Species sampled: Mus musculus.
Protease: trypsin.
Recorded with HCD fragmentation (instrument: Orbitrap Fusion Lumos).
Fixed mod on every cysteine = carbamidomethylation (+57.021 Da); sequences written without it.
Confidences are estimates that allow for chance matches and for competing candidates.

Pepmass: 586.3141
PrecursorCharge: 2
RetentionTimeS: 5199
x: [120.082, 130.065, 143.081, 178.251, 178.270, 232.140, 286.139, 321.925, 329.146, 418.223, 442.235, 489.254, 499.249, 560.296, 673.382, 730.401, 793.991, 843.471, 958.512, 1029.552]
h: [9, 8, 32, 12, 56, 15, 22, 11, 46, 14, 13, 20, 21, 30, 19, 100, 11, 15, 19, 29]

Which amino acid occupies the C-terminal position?
Arginine, symbol R.

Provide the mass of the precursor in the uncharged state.
Applying (m/z − 1.00728) × 2 yields 1170.614 Da.

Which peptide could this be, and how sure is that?
* [+43.0058]-VADIGLAAWGR (confidence 90%)

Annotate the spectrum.
232.14 y2+, 418.22 y3+, 489.25 y4+, 560.30 y5+, 673.38 y6+, 730.40 y7+, 843.47 y8+, 958.51 y9+, 1029.55 y10+, 143.08 b1+, 329.15 b3+, 442.24 b4+, 499.25 b5+, 286.14 int. DIG

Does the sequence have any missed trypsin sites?
None were missed.

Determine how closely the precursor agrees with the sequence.
Error in ppm: -0.8 (calculated m/z 586.3146).